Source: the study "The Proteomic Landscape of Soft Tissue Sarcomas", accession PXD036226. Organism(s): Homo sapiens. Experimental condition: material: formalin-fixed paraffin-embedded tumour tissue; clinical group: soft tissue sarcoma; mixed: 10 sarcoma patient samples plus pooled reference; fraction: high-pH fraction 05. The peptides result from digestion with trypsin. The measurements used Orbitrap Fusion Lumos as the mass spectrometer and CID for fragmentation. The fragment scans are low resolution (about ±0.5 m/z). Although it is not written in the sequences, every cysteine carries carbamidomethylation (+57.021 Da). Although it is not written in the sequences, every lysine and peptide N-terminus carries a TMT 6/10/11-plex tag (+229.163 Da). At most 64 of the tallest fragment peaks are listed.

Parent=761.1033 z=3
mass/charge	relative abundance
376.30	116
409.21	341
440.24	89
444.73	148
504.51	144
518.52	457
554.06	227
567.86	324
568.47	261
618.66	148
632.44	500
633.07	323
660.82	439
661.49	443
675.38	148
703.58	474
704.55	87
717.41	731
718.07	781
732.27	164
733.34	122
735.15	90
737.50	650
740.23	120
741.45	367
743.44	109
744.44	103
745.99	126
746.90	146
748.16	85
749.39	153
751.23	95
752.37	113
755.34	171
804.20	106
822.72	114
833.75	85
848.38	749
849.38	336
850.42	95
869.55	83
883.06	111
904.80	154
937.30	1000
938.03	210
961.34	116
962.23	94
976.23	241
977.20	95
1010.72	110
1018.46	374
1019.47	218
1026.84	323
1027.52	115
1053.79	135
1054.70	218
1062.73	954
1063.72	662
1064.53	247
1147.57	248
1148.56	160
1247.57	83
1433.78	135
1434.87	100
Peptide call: no confident match
Precursor neutral mass: 2280.288 Da